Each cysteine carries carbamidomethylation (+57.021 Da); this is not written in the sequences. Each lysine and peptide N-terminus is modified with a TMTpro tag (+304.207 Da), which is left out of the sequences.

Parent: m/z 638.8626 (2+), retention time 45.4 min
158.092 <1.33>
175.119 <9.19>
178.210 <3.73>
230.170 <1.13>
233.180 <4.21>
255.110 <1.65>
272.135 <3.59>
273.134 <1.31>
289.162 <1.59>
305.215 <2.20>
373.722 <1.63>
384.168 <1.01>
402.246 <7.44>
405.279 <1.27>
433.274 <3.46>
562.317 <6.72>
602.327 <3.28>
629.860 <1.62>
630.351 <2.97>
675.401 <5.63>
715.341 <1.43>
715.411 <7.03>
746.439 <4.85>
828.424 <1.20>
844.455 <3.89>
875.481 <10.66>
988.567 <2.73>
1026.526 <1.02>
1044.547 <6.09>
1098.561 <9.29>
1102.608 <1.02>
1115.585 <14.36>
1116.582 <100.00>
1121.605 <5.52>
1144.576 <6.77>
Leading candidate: QEIAEINR (0.99)
Mods: only the fixed ones | Formula: C48[13C]7H94N14[15N]2O18 | Calculated mass: 1275.7108 Da | Error: -0.1 ppm | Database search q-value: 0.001 | Precursor neutral mass: 1275.711 Da
Peak annotations: 158.09 is y1-NH3, 175.12 is y1, 272.14 is y2-NH3, 289.16 is y2, 305.22 is cleaved tag, 402.25 is y3, 405.28 is a1, 433.27 is b1, 562.32 is b2, 602.33 is y5, 629.86 is precursor-H2O++, 630.35 is precursor-NH3++, 675.40 is b3, 715.41 is y6, 746.44 is b4, 844.46 is y7, 875.48 is b5, 988.57 is b6, 1102.61 is b7

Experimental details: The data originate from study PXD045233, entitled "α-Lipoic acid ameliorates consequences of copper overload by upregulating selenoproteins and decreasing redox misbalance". Organism(s): Mus musculus. Conditions of this sample: strain: 3T3-L1; material: preadipocytes; method: TMTpro labelling, no fractionation. The proteins were cleaved with trypsin. How were the ions fragmented? By HCD.